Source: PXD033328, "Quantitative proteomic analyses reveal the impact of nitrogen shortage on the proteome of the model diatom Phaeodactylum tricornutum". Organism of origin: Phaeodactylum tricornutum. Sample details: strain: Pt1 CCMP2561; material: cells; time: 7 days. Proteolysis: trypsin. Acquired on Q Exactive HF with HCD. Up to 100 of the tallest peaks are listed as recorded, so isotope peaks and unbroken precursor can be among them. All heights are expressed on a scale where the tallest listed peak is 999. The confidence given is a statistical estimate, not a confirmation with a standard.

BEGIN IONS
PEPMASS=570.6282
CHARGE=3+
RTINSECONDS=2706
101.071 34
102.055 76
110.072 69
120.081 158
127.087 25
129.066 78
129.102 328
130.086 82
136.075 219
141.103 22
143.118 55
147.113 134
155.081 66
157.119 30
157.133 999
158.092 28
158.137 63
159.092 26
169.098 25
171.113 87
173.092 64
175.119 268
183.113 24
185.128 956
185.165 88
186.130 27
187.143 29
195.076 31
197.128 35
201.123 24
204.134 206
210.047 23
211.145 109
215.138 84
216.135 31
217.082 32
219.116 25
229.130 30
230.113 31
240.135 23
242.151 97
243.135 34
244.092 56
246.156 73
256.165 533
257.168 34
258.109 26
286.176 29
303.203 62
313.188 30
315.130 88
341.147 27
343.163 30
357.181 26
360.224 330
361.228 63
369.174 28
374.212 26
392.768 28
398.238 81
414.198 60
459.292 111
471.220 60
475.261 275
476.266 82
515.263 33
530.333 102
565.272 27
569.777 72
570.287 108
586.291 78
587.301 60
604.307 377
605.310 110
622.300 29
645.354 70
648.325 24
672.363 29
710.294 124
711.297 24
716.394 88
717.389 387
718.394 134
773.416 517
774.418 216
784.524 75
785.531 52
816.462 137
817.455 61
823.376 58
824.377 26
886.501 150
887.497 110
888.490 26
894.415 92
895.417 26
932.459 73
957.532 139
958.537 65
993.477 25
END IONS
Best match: SKSEYDIAVIETQAR (99%)
Modifications: none
Formula: C73H120N20O27
Calculated monoisotopic mass: 1708.8632 Da
Matched intensity: 26%
Bond coverage: 10 of 14
Source protein: ATP-dependent RNA helicase (PHATRDRAFT_43245, B7FR43)
Protein positions: 504-518
Precursor neutral mass: 1708.863 Da
Peaks accounted for: 175.119 y1, 246.156 y2, 374.212 y3, 475.261 y4, 604.307 y5, 717.389 y6, 816.462 y7, 216.135 b2, 710.294 b6, 823.376 b7, 894.415 b8, 993.477 b9, 158.092 y1-NH3, 229.130 y2-NH3, 357.181 y3-NH3, 586.291 y5-H2O, 414.198 b4-H2O, 101.071 Imm-Q, 102.055 Imm-E, 136.075 Imm-Y, 476.266 y4 isotope, 605.310 y5 isotope, 711.297 b6 isotope, 718.394 y6 isotope, 824.377 b7 isotope, 895.417 b8 isotope